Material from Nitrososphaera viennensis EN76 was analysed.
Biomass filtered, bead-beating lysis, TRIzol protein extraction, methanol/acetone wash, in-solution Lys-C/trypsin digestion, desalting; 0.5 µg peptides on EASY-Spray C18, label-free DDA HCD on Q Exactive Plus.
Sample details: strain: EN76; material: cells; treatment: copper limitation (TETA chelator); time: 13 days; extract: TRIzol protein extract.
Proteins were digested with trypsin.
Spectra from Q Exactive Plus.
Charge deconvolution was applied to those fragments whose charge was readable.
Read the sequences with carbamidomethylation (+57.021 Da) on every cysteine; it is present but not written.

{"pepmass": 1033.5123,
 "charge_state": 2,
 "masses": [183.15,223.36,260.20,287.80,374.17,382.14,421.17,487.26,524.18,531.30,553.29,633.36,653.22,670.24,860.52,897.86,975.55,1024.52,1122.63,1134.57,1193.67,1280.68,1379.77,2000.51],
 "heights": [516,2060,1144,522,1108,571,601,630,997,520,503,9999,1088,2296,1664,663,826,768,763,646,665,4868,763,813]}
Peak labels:
- 260.20: y2
- 633.36: y5
- 860.52: y7
- 975.55: y8
- 1122.63: y9
- 1193.67: y10
- 1280.68: y11
- 1379.77: y12
- 670.24: b6-NH3
- 1024.52: precursor-H2O++
- 374.17: int. PFE
- 421.17: int. SAFD
- 487.26: int. PFEI
Best match: QSNNNEVSAFDVKPFEIK
Match confidence: strong
Modified residues: none | Calculated mass: 2065.0116 Da | Bond coverage: 8 of 17 | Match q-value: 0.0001 | From protein: Putative prephenate dehydrogenase (NVIE_0582, A0A060HDH4) | Species: Nitrososphaera viennensis | Residues whose order the peaks leave open: Q1-E6, V12-K13, P14-E16, I17-K18